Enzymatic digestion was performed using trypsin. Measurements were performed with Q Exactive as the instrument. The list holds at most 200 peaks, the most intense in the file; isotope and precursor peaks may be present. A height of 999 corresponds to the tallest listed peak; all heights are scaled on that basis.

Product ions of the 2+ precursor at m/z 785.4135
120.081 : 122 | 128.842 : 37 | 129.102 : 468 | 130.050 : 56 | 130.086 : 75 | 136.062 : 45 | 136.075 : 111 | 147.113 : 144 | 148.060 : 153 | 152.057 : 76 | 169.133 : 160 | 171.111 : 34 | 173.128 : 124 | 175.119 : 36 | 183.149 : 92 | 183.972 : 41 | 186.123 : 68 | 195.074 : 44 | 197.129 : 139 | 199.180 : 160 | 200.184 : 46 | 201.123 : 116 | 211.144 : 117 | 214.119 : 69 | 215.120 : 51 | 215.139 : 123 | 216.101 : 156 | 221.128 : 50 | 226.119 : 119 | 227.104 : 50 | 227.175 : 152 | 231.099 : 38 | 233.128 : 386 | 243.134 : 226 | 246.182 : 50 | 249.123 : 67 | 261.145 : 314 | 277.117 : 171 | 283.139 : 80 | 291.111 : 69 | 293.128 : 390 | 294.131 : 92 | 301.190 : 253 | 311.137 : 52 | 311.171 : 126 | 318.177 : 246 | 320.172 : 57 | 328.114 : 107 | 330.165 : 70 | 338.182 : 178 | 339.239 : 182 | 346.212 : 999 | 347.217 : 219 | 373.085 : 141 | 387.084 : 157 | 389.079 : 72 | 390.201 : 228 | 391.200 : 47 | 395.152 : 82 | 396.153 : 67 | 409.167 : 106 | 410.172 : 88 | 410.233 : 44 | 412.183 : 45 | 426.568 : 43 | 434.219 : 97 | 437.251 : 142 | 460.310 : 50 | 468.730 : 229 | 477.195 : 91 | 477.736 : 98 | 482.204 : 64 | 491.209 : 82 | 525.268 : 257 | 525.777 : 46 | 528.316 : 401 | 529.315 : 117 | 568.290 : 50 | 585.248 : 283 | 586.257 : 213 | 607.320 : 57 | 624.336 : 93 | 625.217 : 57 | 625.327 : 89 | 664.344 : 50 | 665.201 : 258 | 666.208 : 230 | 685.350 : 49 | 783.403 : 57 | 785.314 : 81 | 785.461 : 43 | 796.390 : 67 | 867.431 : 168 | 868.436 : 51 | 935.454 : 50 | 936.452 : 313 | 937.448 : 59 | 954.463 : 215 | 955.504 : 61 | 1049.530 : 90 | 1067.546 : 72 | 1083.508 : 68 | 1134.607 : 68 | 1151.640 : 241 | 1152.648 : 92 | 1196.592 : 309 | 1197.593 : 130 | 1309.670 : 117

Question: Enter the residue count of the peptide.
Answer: The peptide is 16 residues long.

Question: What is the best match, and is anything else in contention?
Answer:
1) LSHVSTGGGASLELLE - good

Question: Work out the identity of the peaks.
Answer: 130.050 y1-18; 148.060 y1; 173.128 a2; 201.123 b2; 243.134 y2-18; 261.145 y2; 320.172 b3-18; 330.165 internal SLE; 338.182 b3; 434.219 b10^2; 437.251 b4; 468.730 b11-18^2; 477.736 b11^2; 525.268 b12-18^2; 607.320 b6-18; 625.327 b6; 664.344 b7-18; 685.350 y14^2; 796.390 b9; 867.431 b10; 868.436 b10 iso1; 936.452 b11-18; 937.448 b11-18 iso1; 954.463 b11; 1049.530 b12-18; 1067.546 b12; 1196.592 b13; 1197.593 b13 iso1; 1309.670 b14

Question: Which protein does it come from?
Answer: Phosphoglycerate kinase (AA0117_g309, A0A177DQW9, Alternaria alternata), residues 389 to 404; number of other genes with the same peptide: 3.